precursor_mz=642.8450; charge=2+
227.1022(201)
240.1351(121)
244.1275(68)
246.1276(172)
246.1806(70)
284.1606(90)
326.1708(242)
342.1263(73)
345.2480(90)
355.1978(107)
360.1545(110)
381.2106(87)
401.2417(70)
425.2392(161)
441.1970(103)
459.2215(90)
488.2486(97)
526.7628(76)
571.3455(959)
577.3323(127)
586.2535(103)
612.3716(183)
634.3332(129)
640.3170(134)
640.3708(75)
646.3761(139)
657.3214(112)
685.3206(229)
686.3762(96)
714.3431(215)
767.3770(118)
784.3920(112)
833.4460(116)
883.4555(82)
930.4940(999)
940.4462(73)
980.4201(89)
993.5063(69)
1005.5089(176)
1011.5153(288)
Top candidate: PEKPFDPEVVK - confident, 99%
Modified residues: none | Formula: C60H93N13O18 | Explained intensity: 62% | Bonds covered: 7 of 10 | Measured neutral mass: 1283.675 Da | Cleavage: one end was not made by the enzyme | Stretches of unproven order: P1-E2, P7-E8, V10-K11
Annotation: 227.10 b2; 246.18 y2; 326.17 int PEV; 345.25 y3; 355.20 b3; 360.15 int PFD; 425.24 int PEVV; 441.20 int DPEV; 488.25 int KPFD; 571.35 y5; 586.25 int PFDPE; 634.33 prec-NH3^2; 685.32 int PFDPEV; 686.38 y6; 714.34 b6; 833.45 y7; 930.49 y8; 940.45 b8

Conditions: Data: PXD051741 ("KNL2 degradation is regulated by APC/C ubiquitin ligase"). organism=Arabidopsis thaliana. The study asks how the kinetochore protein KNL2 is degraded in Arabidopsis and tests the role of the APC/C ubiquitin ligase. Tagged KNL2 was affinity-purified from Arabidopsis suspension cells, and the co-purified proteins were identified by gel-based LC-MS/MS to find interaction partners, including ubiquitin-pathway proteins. Recorded for this sample: extract: IgG bead affinity purification, in-gel tryptic digest. Enzymatic digestion was performed using trypsin. The measurements were made on maXis.